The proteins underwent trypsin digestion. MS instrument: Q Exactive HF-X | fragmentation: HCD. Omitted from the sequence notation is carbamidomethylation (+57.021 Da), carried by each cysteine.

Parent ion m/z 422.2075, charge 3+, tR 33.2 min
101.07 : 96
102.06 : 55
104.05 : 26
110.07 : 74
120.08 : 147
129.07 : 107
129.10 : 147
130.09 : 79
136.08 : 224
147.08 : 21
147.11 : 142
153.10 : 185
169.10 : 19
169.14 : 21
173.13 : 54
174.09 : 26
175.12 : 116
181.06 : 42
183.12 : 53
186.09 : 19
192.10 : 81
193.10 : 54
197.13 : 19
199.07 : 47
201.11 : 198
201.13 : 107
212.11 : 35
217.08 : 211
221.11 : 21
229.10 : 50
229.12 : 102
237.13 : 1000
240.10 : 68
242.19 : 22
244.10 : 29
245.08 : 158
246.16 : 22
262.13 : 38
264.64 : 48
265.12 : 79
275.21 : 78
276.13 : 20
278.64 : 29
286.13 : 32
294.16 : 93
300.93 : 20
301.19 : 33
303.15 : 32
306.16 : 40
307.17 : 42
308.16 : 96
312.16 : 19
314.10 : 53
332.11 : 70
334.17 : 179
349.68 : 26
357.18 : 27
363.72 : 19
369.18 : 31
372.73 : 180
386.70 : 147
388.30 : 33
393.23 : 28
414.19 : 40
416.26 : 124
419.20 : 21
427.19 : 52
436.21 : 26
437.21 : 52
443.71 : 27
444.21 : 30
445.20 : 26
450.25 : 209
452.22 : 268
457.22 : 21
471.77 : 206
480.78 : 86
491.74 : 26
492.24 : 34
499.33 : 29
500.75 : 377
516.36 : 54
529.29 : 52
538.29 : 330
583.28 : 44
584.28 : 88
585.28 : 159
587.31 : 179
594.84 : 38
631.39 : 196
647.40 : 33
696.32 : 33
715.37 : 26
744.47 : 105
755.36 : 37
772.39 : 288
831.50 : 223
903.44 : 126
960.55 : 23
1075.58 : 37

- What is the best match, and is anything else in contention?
  TYPMGQHGFAR - 99%

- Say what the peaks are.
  {"175.12": "y1", "246.16": "y2", "393.23": "y3", "450.25": "y4", "587.31": "y5", "294.16": "y5(2+)", "715.37": "y6", "772.39": "y7", "386.70": "y7(2+)", "903.44": "y8", "452.22": "y8(2+)", "500.75": "y9(2+)", "334.17": "y9(3+)", "265.12": "b2", "349.68": "y6-NH3(2+)", "755.36": "y7-NH3", "443.71": "y8-NH3(2+)", "492.24": "y9-NH3(2+)", "237.13": "a2", "286.13": "internal PMG", "414.19": "internal PMGQ", "101.07": "immonium Q", "104.05": "immonium M", "110.07": "immonium H", "120.08": "immonium F", "136.08": "immonium Y", "444.21": "y8-NH3(2+) 13C"}